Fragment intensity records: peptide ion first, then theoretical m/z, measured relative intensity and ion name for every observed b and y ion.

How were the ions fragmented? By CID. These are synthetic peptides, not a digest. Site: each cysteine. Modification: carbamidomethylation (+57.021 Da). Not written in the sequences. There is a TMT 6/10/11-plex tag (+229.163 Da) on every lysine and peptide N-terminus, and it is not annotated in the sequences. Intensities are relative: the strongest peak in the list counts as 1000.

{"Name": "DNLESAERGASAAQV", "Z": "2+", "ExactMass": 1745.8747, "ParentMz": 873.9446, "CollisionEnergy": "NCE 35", "peak_mz": [345.197,459.240,572.324,601.304,603.310,636.823,680.339,701.367,715.857,751.376,759.411,788.399,815.405,859.436,888.453,959.490,988.478,1046.522,1144.580,1175.565,1201.601,1272.638,1288.649,1359.670,1402.692,1430.707,1501.744], "h": [297,198,330,55,11,121,187,747,308,450,439,187,1000,143,77,132,406,626,99,253,11,66,132,33,417,44,132], "label": ["b1","b2","b3","b9^2","y7","b10^2","b11^2","b4","b12^2","b13^2","y8","b5","b14^2","b6","y9","y10","b7","y11","b8","y12","b9","b10","y13","b11","y14","b12","b13"]}

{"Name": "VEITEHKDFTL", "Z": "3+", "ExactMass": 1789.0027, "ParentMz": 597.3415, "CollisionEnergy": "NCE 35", "peak_mz": [426.755,458.281,469.761,495.245,559.806,571.365,610.330,648.390,666.872,672.413,705.903,731.393,779.438,801.456,852.503,989.562], "h": [62,375,625,688,1000,313,125,813,187,313,750,62,313,1000,500,125], "label": ["y5^2","b2","b6^2","y4","y7^2","b3","y8^2","b7^2","y9^2","b4","b8^2","y10^2","b9^2","b5","y5","y6"]}

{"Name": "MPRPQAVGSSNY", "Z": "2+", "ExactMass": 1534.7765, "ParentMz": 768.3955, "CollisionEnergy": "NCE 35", "peak_mz": [361.211,455.760,505.294,533.805,577.321,614.365,620.837,626.278,677.859,839.476,910.513,922.427,1009.581,1066.603,1153.635,1175.580,1240.667], "h": [90,20,30,20,50,50,80,10,1000,30,20,30,50,20,20,260,20], "label": ["b1","b6^2","b7^2","b8^2","b9^2","b3","b10^2","y6","b11^2","b5","b6","y9","b7","b8","b9","y11","b10"]}

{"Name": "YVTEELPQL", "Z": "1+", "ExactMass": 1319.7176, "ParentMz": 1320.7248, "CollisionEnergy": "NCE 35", "peak_mz": [393.234,492.302,593.350,722.392,851.435,964.519,1061.572,1189.630], "h": [20,30,30,100,560,1000,30,130], "label": ["b1","b2","b3","b4","b5","b6","b7","b8"]}

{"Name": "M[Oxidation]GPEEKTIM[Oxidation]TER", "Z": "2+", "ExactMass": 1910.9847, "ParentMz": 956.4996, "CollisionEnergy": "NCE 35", "peak_mz": [304.162,377.206,383.692,405.209,434.227,531.280,552.245,562.321,626.842,660.322,665.329,680.881,691.363,739.890,754.399,766.376,768.400,789.365,804.922,869.444,1123.634,1146.623,1247.671,1252.677,1360.755,1381.719,1478.772,1507.790,1535.794,1608.838,1737.880], "h": [62,312,16,141,94,31,172,62,94,688,203,94,31,266,31,188,781,750,62,422,984,219,172,1000,297,47,266,141,859,47,891], "label": ["y2","b1","y6^2","y3","b2","b3","y4","y7^2","y8^2","b4","y5","b8^2","y9^2","y10^2","b9^2","y6","y11^2","b5","b10^2","b11^2","y7","b6","b7","y8","b8","y9","y10","b9","y11","b10","b11"]}

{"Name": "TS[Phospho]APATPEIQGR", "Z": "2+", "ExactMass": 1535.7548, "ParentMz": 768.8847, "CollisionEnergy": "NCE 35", "peak_mz": [331.218,360.199,400.717,473.283,484.762,498.216,569.253,602.326,603.779,666.306,699.378,737.343,800.426,838.391,871.463,935.444,968.516,1039.553,1064.486,1177.570,1206.551,1305.629,1362.650], "h": [110,30,580,250,10,140,130,30,10,40,440,540,100,30,30,20,1000,820,120,50,30,20,30], "label": ["b1","y3","y7^2","y4","y9^2","b2","b3","y5","y11^2","b4","y6","b5","y7","b6","y8","b7","y9","y10","b8","b9","y11","b10","b11"]}

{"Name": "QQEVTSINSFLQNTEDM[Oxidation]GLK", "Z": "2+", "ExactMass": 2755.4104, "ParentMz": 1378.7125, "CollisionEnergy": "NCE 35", "peak_mz": [486.287,546.381,615.330,693.417,714.398,808.444,815.446,902.478,1015.562,1038.534,1129.605,1152.577,1200.102,1216.637,1280.635,1363.706,1393.719,1476.790,1540.788,1604.848,1627.820,1718.891,1741.863,1854.947,1941.979,1948.981], "h": [333,333,833,833,1000,167,833,833,833,167,1000,500,333,833,333,333,167,1000,333,667,500,333,667,167,333,333], "label": ["b2","y3","b3","y4","b4","y5","b5","b6","b7","y7","b8","y8","y19^2","b9","y9","b10","y10","b11","y11","b12","y12","b13","y13","y14","y15","b15"]}

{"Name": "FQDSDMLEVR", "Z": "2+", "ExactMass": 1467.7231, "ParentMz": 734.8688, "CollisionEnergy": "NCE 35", "peak_mz": [274.187,377.239,403.230,505.297,516.314,620.324,647.354,707.356,762.381,822.383,849.413,953.424,964.440,1066.508,1092.499,1195.550,1294.619], "h": [400,110,20,90,30,880,1000,40,30,910,760,180,90,160,120,680,110], "label": ["y2","b1","y3","b2","y4","b3","y5","b4","y6","b5","y7","b6","y8","b7","y9","b8","b9"]}

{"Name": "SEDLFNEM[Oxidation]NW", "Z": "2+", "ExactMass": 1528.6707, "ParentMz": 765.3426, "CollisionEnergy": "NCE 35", "peak_mz": [319.140,446.245,466.175,561.272,595.218,674.356,709.261,821.424,856.329,935.467,969.413,1064.510,1211.545,1325.588], "h": [154,77,231,231,154,538,461,1000,231,308,77,461,461,154], "label": ["y2","b2","y3","b3","y4","b4","y5","b5","y6","b6","y7","b7","b8","b9"]}